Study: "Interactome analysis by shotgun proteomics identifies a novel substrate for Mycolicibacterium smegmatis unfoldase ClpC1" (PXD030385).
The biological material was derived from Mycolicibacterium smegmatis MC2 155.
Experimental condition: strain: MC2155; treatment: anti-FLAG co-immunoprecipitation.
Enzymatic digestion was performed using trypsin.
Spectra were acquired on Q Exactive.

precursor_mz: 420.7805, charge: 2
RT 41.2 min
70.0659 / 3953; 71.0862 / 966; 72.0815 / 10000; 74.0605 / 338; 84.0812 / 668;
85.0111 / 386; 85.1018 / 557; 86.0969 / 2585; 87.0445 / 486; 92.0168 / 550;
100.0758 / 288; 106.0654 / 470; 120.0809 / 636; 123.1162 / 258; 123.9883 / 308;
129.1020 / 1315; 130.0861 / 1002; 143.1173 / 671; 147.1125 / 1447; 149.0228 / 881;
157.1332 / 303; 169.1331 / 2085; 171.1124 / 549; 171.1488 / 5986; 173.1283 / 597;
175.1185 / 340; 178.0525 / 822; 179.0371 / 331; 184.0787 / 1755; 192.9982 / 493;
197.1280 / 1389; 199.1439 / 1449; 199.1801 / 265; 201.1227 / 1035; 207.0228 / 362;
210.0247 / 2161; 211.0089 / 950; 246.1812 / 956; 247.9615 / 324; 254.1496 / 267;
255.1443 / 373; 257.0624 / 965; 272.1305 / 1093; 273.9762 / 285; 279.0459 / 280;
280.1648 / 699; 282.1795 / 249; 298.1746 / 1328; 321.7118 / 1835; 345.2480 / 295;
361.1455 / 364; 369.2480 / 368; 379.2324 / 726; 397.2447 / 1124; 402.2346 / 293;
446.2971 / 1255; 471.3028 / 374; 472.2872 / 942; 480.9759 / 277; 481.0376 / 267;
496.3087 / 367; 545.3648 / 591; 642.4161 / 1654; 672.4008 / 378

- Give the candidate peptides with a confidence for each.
  - VVPVTVVK, 99%

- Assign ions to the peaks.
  {"147.1125": "y1", "246.1812": "y2", "345.2480": "y3", "446.2971": "y4", "545.3648": "y5", "642.4161": "y6", "321.7118": "y6(2+)", "199.1439": "b2", "496.3087": "b5", "129.1020": "y1-H2O", "130.0861": "y1-NH3", "171.1488": "a2", "169.1331": "internal-VP-CO", "173.1283": "internal-VT-CO", "197.1280": "internal-VP", "201.1227": "internal-VT", "280.1648": "internal-PVT-H2O", "298.1746": "internal-PVT", "397.2447": "internal-VPVT", "70.0659": "immonium P", "72.0815": "immonium V", "74.0605": "immonium T", "84.0812": "immonium K-NH3"}